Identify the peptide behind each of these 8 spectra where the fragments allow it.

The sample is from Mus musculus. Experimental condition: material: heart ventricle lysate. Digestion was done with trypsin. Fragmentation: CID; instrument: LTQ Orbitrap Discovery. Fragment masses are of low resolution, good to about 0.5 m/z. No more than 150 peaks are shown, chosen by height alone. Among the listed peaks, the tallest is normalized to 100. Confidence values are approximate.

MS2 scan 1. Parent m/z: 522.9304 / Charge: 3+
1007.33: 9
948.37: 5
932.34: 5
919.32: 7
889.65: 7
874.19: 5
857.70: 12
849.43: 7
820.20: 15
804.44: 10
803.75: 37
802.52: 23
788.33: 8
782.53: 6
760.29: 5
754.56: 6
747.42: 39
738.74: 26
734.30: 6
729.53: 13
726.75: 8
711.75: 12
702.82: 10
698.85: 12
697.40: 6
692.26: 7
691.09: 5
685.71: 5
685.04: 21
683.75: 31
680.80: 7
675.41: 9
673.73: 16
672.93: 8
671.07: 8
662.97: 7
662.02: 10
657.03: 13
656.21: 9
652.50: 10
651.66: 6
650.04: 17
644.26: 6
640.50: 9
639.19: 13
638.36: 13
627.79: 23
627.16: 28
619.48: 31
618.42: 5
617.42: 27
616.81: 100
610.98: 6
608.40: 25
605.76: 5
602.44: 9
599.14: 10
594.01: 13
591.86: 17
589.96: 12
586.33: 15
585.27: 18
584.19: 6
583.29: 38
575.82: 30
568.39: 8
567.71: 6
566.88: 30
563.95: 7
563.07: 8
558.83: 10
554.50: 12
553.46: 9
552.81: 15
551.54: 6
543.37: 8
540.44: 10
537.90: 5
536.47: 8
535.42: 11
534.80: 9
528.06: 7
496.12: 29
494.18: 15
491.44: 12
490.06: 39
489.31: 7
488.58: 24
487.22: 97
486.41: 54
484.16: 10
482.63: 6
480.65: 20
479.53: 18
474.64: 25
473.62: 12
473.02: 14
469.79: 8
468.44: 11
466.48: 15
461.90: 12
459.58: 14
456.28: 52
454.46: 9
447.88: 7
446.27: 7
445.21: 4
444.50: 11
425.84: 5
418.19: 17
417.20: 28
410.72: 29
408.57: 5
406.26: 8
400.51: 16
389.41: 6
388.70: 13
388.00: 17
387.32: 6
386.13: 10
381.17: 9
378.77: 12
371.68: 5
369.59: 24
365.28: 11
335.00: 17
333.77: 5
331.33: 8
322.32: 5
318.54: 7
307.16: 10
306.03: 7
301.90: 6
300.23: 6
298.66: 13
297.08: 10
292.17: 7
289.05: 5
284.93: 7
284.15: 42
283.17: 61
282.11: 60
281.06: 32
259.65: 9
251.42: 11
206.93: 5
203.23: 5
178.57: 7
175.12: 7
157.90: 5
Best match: (cam)-NYKPIM(ox)QTTGNAR
Posterior probability: 0.60
Ion assignments: 175.12 (y1), 417.20 (y4), 619.48 (y6), 747.42 (y7), 447.88 (y8²⁺), 552.81 (y10²⁺), 616.81 (y11²⁺), 281.06 (b4²⁺), 410.72 (b6²⁺), 948.37 (b7), 575.82 (b9²⁺), 445.21 (b3-H2O), 446.27 (b3-NH3), 307.16 (a2)

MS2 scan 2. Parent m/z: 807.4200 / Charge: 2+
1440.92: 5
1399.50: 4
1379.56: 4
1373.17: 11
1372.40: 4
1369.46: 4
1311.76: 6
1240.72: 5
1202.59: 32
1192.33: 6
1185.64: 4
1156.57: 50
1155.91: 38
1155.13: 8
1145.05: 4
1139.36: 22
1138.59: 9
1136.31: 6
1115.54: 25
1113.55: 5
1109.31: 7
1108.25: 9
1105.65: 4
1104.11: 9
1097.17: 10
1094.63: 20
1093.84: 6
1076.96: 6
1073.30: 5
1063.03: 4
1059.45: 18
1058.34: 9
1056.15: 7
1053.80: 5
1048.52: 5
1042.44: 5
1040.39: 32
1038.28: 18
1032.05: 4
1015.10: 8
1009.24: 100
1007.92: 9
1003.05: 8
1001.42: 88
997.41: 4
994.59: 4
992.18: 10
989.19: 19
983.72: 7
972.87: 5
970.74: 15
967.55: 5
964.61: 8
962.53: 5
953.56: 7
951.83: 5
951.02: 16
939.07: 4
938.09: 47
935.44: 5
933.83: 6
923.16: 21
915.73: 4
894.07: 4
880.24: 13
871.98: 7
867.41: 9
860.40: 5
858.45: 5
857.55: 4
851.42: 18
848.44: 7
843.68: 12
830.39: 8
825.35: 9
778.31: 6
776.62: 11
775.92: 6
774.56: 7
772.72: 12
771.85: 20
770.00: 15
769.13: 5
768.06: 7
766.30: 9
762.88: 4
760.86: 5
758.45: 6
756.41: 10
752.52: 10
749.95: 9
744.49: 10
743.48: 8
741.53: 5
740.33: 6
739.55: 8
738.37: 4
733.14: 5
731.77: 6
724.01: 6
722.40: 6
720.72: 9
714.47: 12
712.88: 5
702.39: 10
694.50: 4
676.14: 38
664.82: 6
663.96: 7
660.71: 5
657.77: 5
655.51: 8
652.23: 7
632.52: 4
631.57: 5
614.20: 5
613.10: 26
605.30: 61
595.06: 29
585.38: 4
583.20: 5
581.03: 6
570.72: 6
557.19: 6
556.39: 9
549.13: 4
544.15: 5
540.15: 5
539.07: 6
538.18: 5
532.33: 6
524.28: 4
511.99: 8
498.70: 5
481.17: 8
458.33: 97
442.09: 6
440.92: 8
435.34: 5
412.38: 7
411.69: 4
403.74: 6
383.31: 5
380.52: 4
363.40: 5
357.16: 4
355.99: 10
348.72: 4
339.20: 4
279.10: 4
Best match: (cam)-IAAVSNPDIAFPGER
Posterior probability: 0.85
Mods: carbamidomethylation on the N-terminus
Ion assignments: 458.33 (y4), 605.30 (y5), 676.14 (y6), 1001.42 (y9), 1115.54 (y10), 1202.59 (y11), 613.10 (b6), 825.35 (b8), 1009.24 (b10), 1156.57 (b11), 481.17 (b5-H2O), 1138.59 (b11-H2O), 614.20 (b6 13C)

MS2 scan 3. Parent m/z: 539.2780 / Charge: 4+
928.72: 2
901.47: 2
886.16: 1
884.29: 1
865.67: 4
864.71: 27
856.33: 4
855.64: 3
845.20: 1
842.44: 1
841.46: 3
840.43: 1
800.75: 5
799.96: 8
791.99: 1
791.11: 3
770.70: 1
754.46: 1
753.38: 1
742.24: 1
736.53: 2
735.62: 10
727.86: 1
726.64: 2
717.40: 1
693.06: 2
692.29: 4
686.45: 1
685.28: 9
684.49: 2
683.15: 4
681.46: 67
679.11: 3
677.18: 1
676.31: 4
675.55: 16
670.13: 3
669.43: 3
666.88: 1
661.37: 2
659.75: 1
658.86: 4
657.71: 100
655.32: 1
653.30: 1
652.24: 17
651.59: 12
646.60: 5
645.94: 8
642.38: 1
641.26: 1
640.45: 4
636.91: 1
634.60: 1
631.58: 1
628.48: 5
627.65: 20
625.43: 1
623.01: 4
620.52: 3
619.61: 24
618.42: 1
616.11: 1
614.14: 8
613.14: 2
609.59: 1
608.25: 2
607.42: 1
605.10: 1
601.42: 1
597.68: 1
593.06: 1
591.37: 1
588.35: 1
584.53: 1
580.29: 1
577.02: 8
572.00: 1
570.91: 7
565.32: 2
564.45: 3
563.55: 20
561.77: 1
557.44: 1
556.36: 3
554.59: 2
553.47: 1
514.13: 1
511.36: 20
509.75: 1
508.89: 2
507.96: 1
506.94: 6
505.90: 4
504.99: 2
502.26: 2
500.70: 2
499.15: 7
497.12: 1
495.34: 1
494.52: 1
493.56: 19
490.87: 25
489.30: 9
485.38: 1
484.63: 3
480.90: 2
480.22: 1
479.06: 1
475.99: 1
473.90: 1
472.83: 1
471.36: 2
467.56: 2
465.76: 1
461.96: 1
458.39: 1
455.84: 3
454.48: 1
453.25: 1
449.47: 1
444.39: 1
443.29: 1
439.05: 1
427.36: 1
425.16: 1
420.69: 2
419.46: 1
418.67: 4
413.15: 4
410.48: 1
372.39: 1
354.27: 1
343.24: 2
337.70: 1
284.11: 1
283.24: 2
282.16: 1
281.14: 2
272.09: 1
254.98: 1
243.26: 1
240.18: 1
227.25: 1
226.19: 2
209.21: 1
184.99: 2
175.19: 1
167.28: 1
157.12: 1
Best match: LANKEESEKERPEE(me)QAPR
Posterior probability: 0.70
Other possibilities: LANKEESEKERPE(me)EQAPR [0.15]
Ion assignments under the best match: 471.36 (y4), 563.55 (y9²⁺), 627.65 (y10²⁺), 735.62 (y12²⁺), 490.87 (y12³⁺), 799.96 (y13²⁺), 864.71 (y14²⁺), 577.02 (y14³⁺), 619.61 (y15³⁺), 681.46 (y17³⁺), 556.36 (b5), 685.28 (b6), 657.71 (b11²⁺ or y16³⁺), 557.44 (b5 13C), 686.45 (b6 13C)

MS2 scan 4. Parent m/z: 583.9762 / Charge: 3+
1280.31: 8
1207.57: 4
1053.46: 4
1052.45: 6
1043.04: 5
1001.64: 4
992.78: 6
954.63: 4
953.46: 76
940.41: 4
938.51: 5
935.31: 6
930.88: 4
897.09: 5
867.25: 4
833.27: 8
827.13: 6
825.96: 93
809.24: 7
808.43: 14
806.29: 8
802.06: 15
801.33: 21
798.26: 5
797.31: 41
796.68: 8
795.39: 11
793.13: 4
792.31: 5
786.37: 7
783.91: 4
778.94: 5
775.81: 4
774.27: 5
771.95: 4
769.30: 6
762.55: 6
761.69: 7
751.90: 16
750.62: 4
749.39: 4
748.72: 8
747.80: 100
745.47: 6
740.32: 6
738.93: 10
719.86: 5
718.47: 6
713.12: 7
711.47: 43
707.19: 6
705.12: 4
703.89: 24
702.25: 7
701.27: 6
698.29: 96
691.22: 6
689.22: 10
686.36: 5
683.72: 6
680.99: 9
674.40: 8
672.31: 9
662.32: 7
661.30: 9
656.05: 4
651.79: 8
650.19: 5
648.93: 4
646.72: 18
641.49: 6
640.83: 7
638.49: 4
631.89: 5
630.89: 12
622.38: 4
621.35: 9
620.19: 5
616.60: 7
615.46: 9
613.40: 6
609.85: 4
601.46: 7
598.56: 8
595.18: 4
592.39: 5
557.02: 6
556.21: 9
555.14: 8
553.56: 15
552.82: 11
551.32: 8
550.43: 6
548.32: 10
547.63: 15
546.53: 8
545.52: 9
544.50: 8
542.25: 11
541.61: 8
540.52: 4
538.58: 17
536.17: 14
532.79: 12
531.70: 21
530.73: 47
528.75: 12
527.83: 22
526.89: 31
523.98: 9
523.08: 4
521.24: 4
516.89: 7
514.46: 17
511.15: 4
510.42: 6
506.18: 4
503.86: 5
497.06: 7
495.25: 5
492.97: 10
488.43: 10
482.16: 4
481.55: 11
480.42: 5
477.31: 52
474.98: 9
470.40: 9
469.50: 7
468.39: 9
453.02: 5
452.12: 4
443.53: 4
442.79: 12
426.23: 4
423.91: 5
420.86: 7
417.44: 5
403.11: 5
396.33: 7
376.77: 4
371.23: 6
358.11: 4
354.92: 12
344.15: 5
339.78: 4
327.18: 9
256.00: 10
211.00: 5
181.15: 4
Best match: VGVVDEVVPE(me)DQVHSK
Posterior probability: 0.80
Other possibilities: VGVVDEVVPED(me)QVHSK [0.05]
Ion assignments under the best match: 371.23 (y3), 953.46 (y8), 477.31 (y8²⁺), 1052.45 (y9), 526.89 (y9²⁺), 747.80 (y13²⁺), 825.96 (y15²⁺), 256.00 (b3), 738.93 (y13-H2O²⁺), 327.18 (a4), 470.40 (y4 or b5), 698.29 (b7 or y12²⁺), 797.31 (b8 or y14²⁺), 954.63 (y8 13C), 1053.46 (y9 13C)

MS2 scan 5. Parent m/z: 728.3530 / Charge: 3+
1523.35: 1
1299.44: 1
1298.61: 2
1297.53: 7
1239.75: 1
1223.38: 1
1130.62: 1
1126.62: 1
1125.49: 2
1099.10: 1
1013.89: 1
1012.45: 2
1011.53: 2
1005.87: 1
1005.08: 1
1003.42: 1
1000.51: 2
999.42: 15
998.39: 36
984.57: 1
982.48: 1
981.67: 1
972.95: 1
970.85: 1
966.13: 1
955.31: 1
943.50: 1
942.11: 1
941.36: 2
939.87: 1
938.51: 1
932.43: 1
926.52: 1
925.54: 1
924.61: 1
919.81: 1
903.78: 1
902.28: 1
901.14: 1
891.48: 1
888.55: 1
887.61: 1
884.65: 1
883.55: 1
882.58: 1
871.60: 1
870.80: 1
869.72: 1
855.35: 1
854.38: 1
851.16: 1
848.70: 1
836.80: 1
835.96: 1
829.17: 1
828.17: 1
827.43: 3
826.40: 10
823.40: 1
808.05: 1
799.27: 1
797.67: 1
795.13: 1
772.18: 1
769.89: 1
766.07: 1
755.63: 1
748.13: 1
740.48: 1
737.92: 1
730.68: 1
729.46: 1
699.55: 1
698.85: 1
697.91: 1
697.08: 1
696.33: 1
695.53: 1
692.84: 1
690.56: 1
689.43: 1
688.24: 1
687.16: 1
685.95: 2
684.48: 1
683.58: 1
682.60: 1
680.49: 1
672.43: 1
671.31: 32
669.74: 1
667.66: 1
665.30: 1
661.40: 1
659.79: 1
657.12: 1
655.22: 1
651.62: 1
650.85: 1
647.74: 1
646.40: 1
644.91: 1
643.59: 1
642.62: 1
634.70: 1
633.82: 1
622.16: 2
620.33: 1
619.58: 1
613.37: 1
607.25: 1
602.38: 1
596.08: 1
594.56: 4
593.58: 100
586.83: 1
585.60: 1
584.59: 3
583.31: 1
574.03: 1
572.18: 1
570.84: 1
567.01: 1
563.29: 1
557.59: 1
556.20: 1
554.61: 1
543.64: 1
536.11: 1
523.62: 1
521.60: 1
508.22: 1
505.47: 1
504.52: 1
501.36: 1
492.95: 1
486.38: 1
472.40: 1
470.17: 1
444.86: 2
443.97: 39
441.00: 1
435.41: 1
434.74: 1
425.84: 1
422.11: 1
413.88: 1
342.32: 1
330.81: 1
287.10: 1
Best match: (cam)-DLPNRTEDPSDPERTVER
Posterior probability: 0.25
Ion assignments: 443.97 (y7²⁺), 593.58 (y10²⁺), 671.31 (y17³⁺), 998.39 (b8), 1297.53 (b11), 999.42 (b8 13C), 1298.61 (b11 13C)

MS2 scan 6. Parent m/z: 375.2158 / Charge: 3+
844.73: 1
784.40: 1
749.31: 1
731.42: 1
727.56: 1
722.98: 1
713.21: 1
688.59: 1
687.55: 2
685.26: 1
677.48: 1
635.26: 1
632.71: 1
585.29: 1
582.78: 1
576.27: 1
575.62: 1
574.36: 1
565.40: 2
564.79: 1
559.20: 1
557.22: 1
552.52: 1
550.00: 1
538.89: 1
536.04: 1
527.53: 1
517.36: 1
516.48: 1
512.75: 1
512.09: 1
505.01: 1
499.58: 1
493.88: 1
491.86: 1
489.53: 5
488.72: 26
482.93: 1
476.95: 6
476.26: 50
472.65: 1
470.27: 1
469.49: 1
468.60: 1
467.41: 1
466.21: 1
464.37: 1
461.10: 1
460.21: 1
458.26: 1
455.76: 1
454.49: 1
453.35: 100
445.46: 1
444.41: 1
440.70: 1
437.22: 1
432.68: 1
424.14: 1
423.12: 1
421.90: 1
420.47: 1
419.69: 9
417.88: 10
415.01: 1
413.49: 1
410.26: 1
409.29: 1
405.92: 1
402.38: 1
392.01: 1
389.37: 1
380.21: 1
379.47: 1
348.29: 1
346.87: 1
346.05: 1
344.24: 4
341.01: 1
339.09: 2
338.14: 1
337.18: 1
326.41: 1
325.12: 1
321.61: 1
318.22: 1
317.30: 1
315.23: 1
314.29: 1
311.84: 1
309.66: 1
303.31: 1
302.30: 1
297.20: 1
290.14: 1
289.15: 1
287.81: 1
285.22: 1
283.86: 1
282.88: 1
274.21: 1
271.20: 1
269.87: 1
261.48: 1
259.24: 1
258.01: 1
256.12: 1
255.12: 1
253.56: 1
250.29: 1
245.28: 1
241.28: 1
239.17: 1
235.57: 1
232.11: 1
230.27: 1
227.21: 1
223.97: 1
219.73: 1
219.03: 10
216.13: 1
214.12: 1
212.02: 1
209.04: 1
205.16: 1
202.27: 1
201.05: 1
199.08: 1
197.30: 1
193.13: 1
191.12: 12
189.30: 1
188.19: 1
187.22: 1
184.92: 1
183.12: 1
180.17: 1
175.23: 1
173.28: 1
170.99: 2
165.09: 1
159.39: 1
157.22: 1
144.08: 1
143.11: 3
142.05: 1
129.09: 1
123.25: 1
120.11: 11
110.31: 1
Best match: FAAFID(cam)KVR
Posterior probability: 0.70
Other possibilities: FAAFIDK(cam)VR [0.05]
Ion assignments under the best match: 344.24 (y5²⁺), 417.88 (y6²⁺), 453.35 (y7²⁺), 488.72 (y8²⁺), 191.12 (a2), 219.03 (b2 or b4²⁺), 120.11 (imm(F))

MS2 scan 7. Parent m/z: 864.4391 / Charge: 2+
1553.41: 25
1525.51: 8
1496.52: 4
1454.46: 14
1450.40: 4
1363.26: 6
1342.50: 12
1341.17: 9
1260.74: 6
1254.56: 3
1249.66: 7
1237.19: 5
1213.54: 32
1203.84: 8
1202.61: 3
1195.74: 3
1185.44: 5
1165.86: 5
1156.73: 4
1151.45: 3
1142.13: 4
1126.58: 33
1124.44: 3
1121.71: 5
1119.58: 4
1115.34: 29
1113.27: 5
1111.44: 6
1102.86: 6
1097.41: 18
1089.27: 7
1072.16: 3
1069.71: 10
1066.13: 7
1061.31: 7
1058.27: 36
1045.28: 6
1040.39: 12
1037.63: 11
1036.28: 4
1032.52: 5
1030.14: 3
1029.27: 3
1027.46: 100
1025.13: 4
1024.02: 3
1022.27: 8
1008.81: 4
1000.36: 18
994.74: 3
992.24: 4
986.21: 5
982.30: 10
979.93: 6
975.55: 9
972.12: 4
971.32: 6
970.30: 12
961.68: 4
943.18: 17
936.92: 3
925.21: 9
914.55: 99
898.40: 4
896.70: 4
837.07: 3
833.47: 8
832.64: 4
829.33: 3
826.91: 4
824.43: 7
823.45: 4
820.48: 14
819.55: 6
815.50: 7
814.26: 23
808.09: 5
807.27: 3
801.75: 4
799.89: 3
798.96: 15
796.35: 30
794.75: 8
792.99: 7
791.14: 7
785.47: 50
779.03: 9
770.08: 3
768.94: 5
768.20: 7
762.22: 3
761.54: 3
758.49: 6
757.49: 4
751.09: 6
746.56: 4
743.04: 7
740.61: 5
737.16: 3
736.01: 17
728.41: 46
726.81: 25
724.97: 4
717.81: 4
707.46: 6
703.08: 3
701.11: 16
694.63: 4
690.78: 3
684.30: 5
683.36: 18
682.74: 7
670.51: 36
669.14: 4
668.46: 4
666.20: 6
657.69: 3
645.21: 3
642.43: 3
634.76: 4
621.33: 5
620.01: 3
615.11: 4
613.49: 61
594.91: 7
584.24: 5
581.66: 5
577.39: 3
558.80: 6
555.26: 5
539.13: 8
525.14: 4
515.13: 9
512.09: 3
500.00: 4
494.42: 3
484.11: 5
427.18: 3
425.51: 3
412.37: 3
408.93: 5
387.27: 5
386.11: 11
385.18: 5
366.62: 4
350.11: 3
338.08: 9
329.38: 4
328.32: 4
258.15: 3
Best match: WAQESVIE(cam)DPELVR
Posterior probability: 0.25
Other possibilities: WAQESVIEDPE(cam)LVR [0.25]; WAQESVIED(cam)PELVR [0.25]
Ion assignments under the best match: 613.49 (y5), 728.41 (y6), 914.55 (y7), 1027.46 (y8), 1126.58 (y9), 1213.54 (y10), 1342.50 (y11), 736.01 (y12²⁺), 258.15 (b2), 386.11 (b3), 515.13 (b4), 701.11 (b6), 814.26 (b7), 1000.36 (b8), 1115.34 (b9), 1454.46 (b12), 1553.41 (b13), 726.81 (y12-H2O²⁺), 584.24 (b5-H2O), 683.36 (b6-H2O), 796.35 (b7-H2O), 982.30 (b8-H2O), 1097.41 (b9-H2O)

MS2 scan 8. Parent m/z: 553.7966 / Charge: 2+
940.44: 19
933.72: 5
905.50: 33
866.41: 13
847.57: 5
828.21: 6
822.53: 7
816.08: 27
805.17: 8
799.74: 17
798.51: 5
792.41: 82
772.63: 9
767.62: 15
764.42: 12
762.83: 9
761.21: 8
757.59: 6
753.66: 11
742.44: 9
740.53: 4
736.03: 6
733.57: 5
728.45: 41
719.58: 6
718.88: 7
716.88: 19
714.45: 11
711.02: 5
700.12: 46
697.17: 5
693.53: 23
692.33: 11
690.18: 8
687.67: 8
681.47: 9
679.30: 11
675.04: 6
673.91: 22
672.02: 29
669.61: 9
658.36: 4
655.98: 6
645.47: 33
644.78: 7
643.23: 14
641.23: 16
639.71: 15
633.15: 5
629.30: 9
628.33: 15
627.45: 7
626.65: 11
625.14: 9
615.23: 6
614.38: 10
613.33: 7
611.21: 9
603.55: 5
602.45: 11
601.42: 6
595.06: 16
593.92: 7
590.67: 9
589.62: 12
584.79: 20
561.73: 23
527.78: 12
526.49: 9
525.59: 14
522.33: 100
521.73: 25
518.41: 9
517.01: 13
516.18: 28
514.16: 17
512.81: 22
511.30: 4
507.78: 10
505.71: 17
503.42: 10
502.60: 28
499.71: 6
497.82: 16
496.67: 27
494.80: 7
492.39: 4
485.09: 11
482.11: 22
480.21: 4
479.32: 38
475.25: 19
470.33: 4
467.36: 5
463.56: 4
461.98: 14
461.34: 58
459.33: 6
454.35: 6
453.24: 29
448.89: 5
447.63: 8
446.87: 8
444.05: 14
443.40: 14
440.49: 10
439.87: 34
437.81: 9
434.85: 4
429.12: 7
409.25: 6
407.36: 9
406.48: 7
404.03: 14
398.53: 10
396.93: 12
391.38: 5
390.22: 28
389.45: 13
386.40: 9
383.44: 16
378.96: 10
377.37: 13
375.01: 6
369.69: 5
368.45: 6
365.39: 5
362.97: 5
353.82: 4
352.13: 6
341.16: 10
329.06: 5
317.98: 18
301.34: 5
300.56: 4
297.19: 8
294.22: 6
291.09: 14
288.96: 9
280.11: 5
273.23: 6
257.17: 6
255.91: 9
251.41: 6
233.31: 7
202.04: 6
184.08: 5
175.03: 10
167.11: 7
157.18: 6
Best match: (cam)-GSIM(ox)ALAVGSK
Posterior probability: 0.30
Ion assignments: 291.09 (y3), 390.22 (y4), 461.34 (y5), 645.47 (y7), 792.41 (y8), 905.50 (y9), 202.04 (b2), 184.08 (b2-H2O), 297.19 (b3-H2O), 798.51 (b8-H2O), 628.33 (b6-H2O or y7-NH3), 391.38 (y4 13C)